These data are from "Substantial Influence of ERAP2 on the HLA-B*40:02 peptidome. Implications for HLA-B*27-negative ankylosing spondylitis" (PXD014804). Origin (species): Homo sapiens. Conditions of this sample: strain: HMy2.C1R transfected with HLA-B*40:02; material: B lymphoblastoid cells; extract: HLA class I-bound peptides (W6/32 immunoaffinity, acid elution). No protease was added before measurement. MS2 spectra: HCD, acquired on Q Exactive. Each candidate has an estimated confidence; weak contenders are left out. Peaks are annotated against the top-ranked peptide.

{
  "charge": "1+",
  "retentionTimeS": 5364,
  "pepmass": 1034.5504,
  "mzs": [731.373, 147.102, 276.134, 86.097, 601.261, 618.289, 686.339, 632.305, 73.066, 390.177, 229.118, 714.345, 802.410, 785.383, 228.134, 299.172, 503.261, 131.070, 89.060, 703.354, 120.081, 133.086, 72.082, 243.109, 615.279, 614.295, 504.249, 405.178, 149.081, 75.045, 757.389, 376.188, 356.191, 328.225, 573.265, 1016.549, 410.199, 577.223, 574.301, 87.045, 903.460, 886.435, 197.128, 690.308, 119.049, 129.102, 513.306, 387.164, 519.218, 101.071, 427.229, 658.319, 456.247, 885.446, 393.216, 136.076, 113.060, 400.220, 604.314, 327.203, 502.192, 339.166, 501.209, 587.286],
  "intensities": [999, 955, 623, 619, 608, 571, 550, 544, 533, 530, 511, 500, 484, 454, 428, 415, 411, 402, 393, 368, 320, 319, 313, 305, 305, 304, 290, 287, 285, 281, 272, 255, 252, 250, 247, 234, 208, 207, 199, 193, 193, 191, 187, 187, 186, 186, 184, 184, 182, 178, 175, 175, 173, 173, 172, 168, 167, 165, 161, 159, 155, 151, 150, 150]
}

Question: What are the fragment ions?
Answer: 731.373 [b6], 86.097 [imm(L/I)], 601.261 [b5-NH3], 618.289 [b5], 390.177 [internal FQN], 229.118 [b2], 714.345 [b6-NH3], 802.410 [b7], 785.383 [b7-NH3], 299.172 [internal NLA], 503.261 [internal FQNL], 120.081 [imm(F)], 72.082 [imm(V)], 504.249 [b4], 405.178 [internal EFQ], 376.188 [b3], 356.191 [internal QNL], 1016.549 [prec-H2O], 903.460 [b8], 886.435 [b8-NH3], 513.306 [y5-H2O], 387.164 [internal EFQ-H2O], 519.218 [internal EFQN], 101.071 [imm(Q)], 427.229 [internal QNLA], 885.446 [b8-H2O], 400.220 [internal NLAT]

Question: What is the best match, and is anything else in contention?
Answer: VEFQNLATL, almost certain, 99%

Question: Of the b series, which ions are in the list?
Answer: b2, b3, b4, b5, b6, b7 and b8.

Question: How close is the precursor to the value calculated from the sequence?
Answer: That is an error of -1.2 ppm, since the calculated m/z is 1034.5517.

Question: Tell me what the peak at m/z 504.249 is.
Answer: The peak at m/z 504.249 is assigned to b4, which represents the first 4 residues (VEFQ), charge 1+.